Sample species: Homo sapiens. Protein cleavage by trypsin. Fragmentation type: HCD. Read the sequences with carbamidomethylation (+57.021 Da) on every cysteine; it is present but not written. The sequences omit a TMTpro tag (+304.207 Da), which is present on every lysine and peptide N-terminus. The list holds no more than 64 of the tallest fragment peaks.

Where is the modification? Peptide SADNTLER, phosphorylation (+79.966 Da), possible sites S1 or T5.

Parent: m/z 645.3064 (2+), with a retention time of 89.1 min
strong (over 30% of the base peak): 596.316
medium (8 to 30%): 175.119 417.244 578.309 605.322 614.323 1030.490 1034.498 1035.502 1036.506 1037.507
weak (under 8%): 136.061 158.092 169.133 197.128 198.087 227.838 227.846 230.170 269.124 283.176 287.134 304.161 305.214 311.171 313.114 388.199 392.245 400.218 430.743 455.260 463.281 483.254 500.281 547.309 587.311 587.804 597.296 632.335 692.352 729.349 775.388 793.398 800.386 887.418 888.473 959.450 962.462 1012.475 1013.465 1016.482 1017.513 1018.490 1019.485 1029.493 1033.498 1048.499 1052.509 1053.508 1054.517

A fit to b(1) at 392.245, b(3) at 578.309 and b(4) at 692.352 is obtained with T5 and not with S1. Modified at T5: SADNT[Phospho]LER.

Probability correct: 99%
Annotated peaks:
| m/z | ion |
|---|---|
| 596.32 | parent-H3PO4^2+ |
| 614.32 | y(5)-H3PO4 |
| 175.12 | y(1) |
| 578.31 | b(3) |
| 417.24 | y(3) |
| 775.39 | b(5)-H3PO4 |
| 692.35 | b(4) |
| 500.28 | y(4)-H3PO4 |
| 304.16 | y(2) |
| 158.09 | y(1)-NH3 |
| 888.47 | b(6)-H3PO4 |
| 392.25 | b(1) |
| 287.13 | y(2)-NH3 |
| 1017.51 | b(7)-H3PO4 |
| 463.28 | b(2) |
| 305.21 | intact tag |
| 729.35 | y(6)-H3PO4 |
| 400.22 | y(3)-NH3 |
| 800.39 | y(7)-H3PO4 |